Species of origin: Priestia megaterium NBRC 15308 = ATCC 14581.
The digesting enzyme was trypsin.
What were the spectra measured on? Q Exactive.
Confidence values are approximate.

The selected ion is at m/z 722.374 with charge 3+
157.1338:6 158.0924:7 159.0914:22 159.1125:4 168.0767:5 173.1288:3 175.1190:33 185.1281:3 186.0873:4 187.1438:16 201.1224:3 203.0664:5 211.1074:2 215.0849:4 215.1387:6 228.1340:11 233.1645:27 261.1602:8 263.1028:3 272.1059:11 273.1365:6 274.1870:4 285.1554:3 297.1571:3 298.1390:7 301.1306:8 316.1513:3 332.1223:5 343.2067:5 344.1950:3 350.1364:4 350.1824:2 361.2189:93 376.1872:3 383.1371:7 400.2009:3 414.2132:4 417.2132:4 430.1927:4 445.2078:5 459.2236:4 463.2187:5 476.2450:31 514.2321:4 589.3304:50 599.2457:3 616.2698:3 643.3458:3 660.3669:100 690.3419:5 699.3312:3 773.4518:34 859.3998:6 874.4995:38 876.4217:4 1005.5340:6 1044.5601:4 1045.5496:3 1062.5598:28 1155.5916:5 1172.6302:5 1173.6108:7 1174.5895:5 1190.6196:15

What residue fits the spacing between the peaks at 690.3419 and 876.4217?
The step is 186.0798; tryptophan (W) has residue mass 186.0793 and matches it.

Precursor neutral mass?
2164.100 Da [(m/z − 1.00728) × 3].

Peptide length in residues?
19 residues long.

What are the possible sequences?
  IFDSLNWVQGMTLAIDSVR (confident)

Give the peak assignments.
157.1338: int. LA-CO | 158.0924: y1-NH3 | 159.0914: W immonium | 173.1288: int. SL-CO | 175.1190: y1 | 185.1281: int. LA | 186.0873: int. QG | 187.1438: int. TL-CO | 201.1224: int. SL | 203.0664: int. DS | 215.1387: int. TL | 228.1340: int. LN | 233.1645: a2 | 261.1602: b2 | 263.1028: int. FD | 273.1365: int. NW-CO | 274.1870: y2 | 285.1554: int. VQG | 298.1390: int. DSL-H2O | 301.1306: int. NW | 316.1513: int. DSL | 332.1223: int. FDS-H2O | 343.2067: y3-H2O | 344.1950: y3-NH3 | 350.1364: int. FDS | 361.2189: y3 | 376.1872: b3 | 400.2009: int. NWV | 414.2132: int. LNW | 417.2132: int. MTLA | 430.1927: int. DSLN | 445.2078: b4-H2O | 459.2236: y4-NH3 | 463.2187: b4 | 476.2450: y4 | 589.3304: y5 | 643.3458: y6-NH3 | 660.3669: y6 | 690.3419: b6 | 773.4518: y7 | 859.3998: b7-NH3 | 874.4995: y8 | 876.4217: b7 | 1005.5340: y9 | 1062.5598: y10 | 1190.6196: y11

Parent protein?
Pyruvate carboxylase (pyc, A0A0B6AIT7), residues 649 to 667.

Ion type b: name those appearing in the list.
b2, b3, b4, b6 and b7.

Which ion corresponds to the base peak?
m/z 660.3669 is due to y6, that is, the last 6 residues (AIDSVR), charge 1+.

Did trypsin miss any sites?
None.